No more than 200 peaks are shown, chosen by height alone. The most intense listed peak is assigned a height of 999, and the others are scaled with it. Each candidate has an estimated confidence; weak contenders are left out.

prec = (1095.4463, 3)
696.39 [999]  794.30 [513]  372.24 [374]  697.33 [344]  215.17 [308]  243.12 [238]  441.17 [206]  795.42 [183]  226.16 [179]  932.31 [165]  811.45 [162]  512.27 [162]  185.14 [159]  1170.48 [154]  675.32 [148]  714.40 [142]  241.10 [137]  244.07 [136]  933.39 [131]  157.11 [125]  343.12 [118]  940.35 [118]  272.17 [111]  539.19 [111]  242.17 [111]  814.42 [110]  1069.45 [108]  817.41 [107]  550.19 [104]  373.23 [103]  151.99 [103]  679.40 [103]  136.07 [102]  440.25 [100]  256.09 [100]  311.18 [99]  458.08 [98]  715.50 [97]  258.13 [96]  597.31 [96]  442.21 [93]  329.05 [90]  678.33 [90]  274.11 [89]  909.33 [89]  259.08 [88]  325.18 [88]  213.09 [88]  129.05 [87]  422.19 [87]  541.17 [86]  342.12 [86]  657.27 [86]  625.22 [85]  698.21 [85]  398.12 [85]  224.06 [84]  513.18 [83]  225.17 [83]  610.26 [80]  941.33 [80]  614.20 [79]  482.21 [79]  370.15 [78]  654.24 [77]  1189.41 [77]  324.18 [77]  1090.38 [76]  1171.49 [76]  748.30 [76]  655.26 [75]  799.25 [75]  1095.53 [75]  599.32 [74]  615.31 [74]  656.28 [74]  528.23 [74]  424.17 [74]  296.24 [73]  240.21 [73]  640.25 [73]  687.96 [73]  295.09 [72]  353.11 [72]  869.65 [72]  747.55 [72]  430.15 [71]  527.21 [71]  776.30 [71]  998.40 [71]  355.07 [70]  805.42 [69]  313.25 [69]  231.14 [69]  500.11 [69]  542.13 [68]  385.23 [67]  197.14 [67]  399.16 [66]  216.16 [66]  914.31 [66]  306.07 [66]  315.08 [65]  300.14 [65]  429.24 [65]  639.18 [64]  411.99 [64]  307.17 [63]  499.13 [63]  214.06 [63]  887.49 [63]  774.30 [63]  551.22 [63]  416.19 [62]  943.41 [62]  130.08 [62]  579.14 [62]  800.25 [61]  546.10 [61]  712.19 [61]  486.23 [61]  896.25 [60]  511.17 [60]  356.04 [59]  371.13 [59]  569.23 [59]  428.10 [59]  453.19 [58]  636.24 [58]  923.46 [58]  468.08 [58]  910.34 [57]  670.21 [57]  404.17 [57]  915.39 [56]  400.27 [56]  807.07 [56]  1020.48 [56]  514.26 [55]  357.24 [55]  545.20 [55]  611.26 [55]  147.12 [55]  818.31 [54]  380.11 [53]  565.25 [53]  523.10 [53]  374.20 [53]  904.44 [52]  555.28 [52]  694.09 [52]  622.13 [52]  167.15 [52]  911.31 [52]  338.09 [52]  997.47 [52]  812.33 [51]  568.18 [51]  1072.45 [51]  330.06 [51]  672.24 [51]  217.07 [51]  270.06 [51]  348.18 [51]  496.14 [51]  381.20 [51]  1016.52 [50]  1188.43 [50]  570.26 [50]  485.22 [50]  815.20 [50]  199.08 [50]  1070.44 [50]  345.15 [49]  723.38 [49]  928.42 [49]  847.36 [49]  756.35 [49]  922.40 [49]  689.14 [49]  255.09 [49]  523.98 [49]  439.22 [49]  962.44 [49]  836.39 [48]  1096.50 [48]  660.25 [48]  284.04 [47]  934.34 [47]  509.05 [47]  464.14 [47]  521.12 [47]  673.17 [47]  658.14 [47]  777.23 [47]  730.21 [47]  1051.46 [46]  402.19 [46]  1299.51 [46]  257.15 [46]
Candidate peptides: unassigned
Neutral mass: 3283.317 Da

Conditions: The sample derives from Mus musculus. Instrument of acquisition: Orbitrap Fusion Lumos. Expect fragment mass errors of up to 0.5 m/z.